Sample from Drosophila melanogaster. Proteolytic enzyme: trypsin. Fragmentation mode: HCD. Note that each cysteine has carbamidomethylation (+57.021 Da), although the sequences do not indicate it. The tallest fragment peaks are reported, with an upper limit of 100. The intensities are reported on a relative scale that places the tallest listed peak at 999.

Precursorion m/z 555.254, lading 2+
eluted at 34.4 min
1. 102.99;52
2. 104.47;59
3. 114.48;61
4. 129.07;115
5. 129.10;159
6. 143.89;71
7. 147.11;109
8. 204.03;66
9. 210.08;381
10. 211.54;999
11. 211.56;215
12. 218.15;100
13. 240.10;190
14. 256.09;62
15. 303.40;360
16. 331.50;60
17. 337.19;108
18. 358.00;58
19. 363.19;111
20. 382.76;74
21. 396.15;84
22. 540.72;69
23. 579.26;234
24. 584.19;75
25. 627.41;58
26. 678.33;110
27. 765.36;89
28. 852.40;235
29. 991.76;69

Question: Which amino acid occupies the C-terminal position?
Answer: K, that is, lysine.

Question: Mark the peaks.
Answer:
* 147.11 = y1
* 363.19 = y3
* 579.26 = y5
* 678.33 = y6
* 765.36 = y7
* 852.40 = y8
* 129.10 = y1-H2O
* 240.10 = b2-H2O

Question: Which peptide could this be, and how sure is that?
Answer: EQSSVSETDK
Probability correct: 99%

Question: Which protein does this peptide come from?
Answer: Mitochondrial proton/calcium exchanger protein (Letm1, P91927), residues 546 to 555.